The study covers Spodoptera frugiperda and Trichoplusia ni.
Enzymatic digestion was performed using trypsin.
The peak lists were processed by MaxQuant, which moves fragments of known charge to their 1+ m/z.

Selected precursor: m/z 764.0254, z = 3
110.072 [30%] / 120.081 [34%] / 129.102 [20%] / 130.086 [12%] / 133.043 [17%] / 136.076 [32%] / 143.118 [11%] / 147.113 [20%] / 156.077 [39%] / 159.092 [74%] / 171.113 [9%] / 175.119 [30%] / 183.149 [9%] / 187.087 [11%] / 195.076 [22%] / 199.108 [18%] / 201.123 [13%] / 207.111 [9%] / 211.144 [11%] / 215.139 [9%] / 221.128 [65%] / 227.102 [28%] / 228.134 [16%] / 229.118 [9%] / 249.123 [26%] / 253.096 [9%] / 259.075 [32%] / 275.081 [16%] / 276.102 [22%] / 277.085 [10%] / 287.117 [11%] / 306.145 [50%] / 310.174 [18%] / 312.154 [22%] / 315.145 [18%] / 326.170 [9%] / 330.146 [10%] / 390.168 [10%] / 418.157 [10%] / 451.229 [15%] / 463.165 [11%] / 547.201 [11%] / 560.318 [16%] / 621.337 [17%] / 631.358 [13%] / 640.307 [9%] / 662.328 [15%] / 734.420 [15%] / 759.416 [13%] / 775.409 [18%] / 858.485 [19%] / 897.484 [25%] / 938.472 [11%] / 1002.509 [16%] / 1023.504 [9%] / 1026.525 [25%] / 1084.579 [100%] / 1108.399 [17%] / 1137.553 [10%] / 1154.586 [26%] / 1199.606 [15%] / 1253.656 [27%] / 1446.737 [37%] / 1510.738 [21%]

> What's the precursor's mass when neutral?
2289.054 Da. Working: subtract the proton mass 1.00728 from the m/z, then multiply by 3.

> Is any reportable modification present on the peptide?
Yes, this peptide carries oxidation on M4 and carbamidomethylation on C7.

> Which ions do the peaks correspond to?
y1 at 147.113, y2 at 310.174, y4 at 560.318, y5 at 631.358, y6 at 759.416, y7 at 858.485, y9 at 1084.579, y10 at 1199.606, b3 at 315.145, y1-H2O at 129.102, y1-NH3 at 130.086, b6-CH4SO at 640.307, internal LDP at 326.170, internal M(ox)EL at 390.168, internal WM(ox)E at 463.165, internal PEVQAH at 662.328, H immonium at 110.072, C(cam) immonium at 133.043, Y immonium at 136.076, W immonium at 159.092

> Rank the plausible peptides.
1. GAWM(ox)ELC(cam)NLDPEVQAHLYK	secure

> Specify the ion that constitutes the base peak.
mz=1084.579; ion=y9; description=the last 9 residues (PEVQAHLYK), charge 1+

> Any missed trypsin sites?
No site was missed.

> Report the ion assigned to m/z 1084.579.
The peak at m/z 1084.579 is assigned to y9, which represents the last 9 residues (PEVQAHLYK), charge 1+.

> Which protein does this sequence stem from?
alanine transaminase (LOC118272351, A0A9R0D8L3, Spodoptera frugiperda), residues 352 to 370 (shared; other genes: 1).